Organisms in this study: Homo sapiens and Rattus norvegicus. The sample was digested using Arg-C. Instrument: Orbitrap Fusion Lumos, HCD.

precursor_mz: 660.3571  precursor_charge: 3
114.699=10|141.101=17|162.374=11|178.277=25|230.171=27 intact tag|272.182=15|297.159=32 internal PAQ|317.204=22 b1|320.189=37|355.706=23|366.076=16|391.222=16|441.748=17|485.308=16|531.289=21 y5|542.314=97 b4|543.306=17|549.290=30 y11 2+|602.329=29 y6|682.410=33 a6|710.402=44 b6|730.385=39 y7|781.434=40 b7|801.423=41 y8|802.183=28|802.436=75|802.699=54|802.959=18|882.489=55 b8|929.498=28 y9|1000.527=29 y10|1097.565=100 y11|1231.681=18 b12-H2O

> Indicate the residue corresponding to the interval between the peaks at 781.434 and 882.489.
A difference of 101.055 is observed; it matches threonine (T), residue mass 101.048.

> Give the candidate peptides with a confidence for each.
[TMT6plex]-SPAGPAATPAQAQAASTPR
Estimated probability: 99%
Alternative assignments: nothing close